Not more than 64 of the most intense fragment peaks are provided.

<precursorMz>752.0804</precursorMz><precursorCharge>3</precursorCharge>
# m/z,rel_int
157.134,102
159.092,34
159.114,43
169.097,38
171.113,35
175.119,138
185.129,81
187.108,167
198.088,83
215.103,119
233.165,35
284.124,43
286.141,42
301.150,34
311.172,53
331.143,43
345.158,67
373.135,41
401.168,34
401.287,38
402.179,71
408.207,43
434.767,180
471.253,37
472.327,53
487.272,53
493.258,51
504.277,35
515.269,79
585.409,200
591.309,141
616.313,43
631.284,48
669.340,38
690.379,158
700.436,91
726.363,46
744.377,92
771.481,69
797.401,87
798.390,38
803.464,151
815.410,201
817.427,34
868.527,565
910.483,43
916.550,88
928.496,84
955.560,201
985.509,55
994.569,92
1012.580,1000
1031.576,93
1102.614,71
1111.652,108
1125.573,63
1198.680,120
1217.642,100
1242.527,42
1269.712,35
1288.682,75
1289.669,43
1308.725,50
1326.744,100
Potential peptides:
1) ALC[+57.0215]GLTAGAIGASVGSPADLALIR (confident)
Modifications: carbamidomethylation on C3
Elemental formula: C97H168N28O31S
Calculated monoisotopic mass: 2253.2151 Da
Matched intensity: 73%
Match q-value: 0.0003
Measured neutral mass: 2253.219 Da
Order taken from the database: A1-L2, A7-G8
Ion assignments: 157.13 (a2); 159.11 (internal SV-CO); 169.10 (internal PA); 171.11 (internal GL); 175.12 (y1); 185.13 (b2); 187.11 (internal SV); 284.12 (internal PAD); 301.15 (internal TAGA); 331.14 (internal LC[+57.0215]G); 345.16 (b3); 401.29 (y3); 402.18 (b4); 434.77 (y8++); 472.33 (y4); 487.27 (a5); 515.27 (b5); 585.41 (y5); 616.31 (b6); 669.34 (b7-H2O); 700.44 (y6); 726.36 (b8-H2O); 744.38 (b8); 771.48 (y7); 797.40 (b9-H2O); 815.41 (b9); 868.53 (y8); 910.48 (b10-H2O); 928.50 (b10); 955.56 (y9); 985.51 (b11); 994.57 (y10-H2O); 1012.58 (y10); 1111.65 (y11); 1125.57 (b13-H2O); 1198.68 (y12); 1269.71 (y13); 1308.73 (y14-H2O); 1326.74 (y14)

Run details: The proteins were cleaved with trypsin. Instrument = Q Exactive HF.